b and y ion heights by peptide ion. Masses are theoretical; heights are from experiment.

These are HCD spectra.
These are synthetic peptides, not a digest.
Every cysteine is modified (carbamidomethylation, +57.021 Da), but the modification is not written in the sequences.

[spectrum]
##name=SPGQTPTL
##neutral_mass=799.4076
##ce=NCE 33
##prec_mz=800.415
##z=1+
* [132.102,1%] y1
* [185.092,29%] b2
* [233.150,25%] y2
* [242.114,16%] b3
* [330.202,100%] y3
* [370.172,65%] b4
* [431.250,48%] y4
* [471.220,72%] b5
* [559.309,1%] y5
* [568.273,2%] b6
* [669.320,6%] b7
* [713.383,12%] y7

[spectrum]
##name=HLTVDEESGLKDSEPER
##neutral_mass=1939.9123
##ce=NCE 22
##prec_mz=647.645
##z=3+
* [175.119,3%] y1
* [251.150,37%] b2
* [352.198,2%] b3
* [401.214,8%] y3
* [559.278,17%] y10²⁺
* [566.293,5%] b5
* [617.289,5%] y5
* [623.799,3%] y11²⁺
* [662.823,9%] b12²⁺
* [688.320,10%] y12²⁺
* [695.336,2%] b6
* [732.316,7%] y6
* [770.860,12%] b14²⁺
* [795.368,9%] y14²⁺
* [824.378,6%] b7
* [845.892,100%] y15²⁺
* [883.908,5%] b16²⁺
* [902.434,25%] y16²⁺
* [968.432,2%] b9
* [1081.516,2%] b10

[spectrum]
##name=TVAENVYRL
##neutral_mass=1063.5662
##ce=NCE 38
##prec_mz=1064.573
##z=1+
* [201.123,100%] b2
* [272.160,55%] b3
* [288.203,15%] y2
* [401.203,43%] b4
* [451.266,18%] y3
* [515.246,35%] b5
* [550.335,12%] y4
* [614.314,30%] b6
* [664.378,51%] y5
* [933.479,17%] b8

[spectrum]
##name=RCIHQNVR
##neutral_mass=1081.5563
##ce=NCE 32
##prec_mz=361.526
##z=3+
* [175.119,100%] y1
* [274.187,9%] y2
* [317.139,24%] b2
* [327.178,13%] y5²⁺
* [388.230,25%] y3
* [430.223,28%] b3
* [516.289,32%] y4
* [567.282,25%] b4
* [653.348,9%] y5

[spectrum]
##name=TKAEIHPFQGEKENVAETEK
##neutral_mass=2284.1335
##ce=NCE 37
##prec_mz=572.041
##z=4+
* [147.113,66%] y1
* [230.150,37%] b2
* [276.155,22%] y2
* [301.187,12%] b3
* [340.690,6%] b6²⁺
* [377.203,66%] y3
* [430.230,13%] b4
* [462.751,3%] b8²⁺
* [506.246,30%] y4
* [524.269,21%] y9²⁺
* [535.930,19%] y14³⁺
* [537.271,3%] b14³⁺
* [543.314,10%] b5
* [555.291,6%] b10²⁺
* [570.293,3%] b15³⁺
* [577.283,98%] y5
* [581.616,12%] y15³⁺
* [617.302,13%] y11²⁺
* [619.311,4%] y16³⁺
* [619.812,10%] b11²⁺
* [676.351,33%] y6
* [680.373,47%] b6
* [681.331,19%] y12²⁺
* [686.004,20%] y18³⁺
* [754.865,29%] y13²⁺
* [790.394,44%] y7
* [803.391,100%] y14²⁺
* [805.402,4%] b14²⁺
* [854.936,5%] b15²⁺
* [871.921,10%] y15²⁺
* [919.437,34%] y8
* [928.463,5%] y16²⁺
* [1047.532,18%] y9
* [1233.596,15%] y11
* [1238.616,4%] b11
* [1361.654,4%] y12
* [1508.723,4%] y13
* [1605.776,3%] y14

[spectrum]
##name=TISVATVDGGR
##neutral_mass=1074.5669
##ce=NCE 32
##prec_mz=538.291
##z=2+
* [175.119,2%] y1
* [215.139,36%] b2
* [232.140,1%] y2
* [252.132,1%] y5²⁺
* [289.162,25%] y3
* [302.171,12%] b3
* [302.656,1%] y6²⁺
* [338.175,1%] y7²⁺
* [387.709,1%] y8²⁺
* [401.239,1%] b4
* [404.189,7%] y4
* [431.225,1%] y9²⁺
* [472.277,1%] b5
* [487.767,1%] y10²⁺
* [503.257,9%] y5
* [604.305,26%] y6
* [675.342,49%] y7
* [774.410,14%] y8
* [844.441,2%] b9
* [861.442,100%] y9
* [974.527,1%] y10

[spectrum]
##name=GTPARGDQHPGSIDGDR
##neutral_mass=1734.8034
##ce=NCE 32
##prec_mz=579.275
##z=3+
* [159.076,6%] b2
* [175.119,20%] y1
* [290.146,1%] y2
* [327.166,1%] b4
* [347.167,31%] y3
* [392.191,1%] b8²⁺
* [408.696,100%] y8²⁺
* [460.720,28%] b9²⁺
* [462.194,11%] y4
* [477.225,5%] y9²⁺
* [483.267,2%] b5
* [509.247,4%] b10²⁺
* [537.757,4%] b11²⁺
* [540.289,1%] b6
* [541.255,7%] y10²⁺
* [575.278,8%] y5
* [581.273,3%] b12²⁺
* [627.279,2%] y12²⁺
* [637.815,1%] b13²⁺
* [655.316,46%] b7
* [662.310,17%] y6
* [695.329,9%] b14²⁺
* [705.329,1%] y13²⁺
* [719.332,38%] y7
* [723.840,1%] b15²⁺
* [740.848,2%] y14²⁺
* [781.353,9%] b16²⁺
* [783.374,33%] b8
* [789.374,25%] y15²⁺
* [816.385,94%] y8
* [920.433,51%] b9
* [953.444,1%] y9
* [1081.502,1%] y10